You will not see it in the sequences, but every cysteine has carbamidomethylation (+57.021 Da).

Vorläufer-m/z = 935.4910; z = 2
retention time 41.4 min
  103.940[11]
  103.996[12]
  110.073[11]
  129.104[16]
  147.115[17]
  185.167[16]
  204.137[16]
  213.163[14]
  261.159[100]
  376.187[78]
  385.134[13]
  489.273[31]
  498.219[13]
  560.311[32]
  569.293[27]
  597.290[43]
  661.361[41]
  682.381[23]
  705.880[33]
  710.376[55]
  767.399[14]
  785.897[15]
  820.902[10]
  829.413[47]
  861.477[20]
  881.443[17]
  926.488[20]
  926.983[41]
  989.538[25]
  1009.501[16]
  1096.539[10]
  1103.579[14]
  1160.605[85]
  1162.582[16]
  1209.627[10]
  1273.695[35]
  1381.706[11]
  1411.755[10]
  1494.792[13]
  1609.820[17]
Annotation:
  147.115 y1
  204.137 y2
  261.159 y3
  376.187 y4
  489.273 y5
  560.311 y6
  661.361 y7
  861.477 y9
  989.538 y11
  1103.579 y12
  1160.605 y13
  1273.695 y14
  705.880 y15^2
  785.897 y16^2
  829.413 y17^2
  213.163 b2
  597.290 b5
  710.376 b6
  767.399 b7
  881.443 b8
  1009.501 b10
  1096.539 b11
  1209.627 b12
  1381.706 b14
  1494.792 b15
  1609.820 b16
  129.104 y1-H2O
  820.902 y17-NH3^2
  185.167 a2
  569.293 a5
  682.381 a6
  926.488 precursor-H2O^2
  926.983 precursor-NH3^2
  385.134 internal SCH
  498.219 internal SCHL
  110.073 imm. H
Leading candidate: LVSCHLGNGASITAIDGGK
P(correct): 0.99
Mods: only the fixed ones; Calculated mass: 1868.9414 Da; Protein's organism: Carnobacterium maltaromaticum; Precursor neutral mass: 1868.967 Da

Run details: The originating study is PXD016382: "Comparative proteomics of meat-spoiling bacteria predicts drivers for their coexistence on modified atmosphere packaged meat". Sample details: material: bacterial cells; medium: meat simulation medium; time: exponential growth phase. Digestion of the proteins employed trypsin. Mass spectrometer Q Exactive HF-X, fragmentation HCD.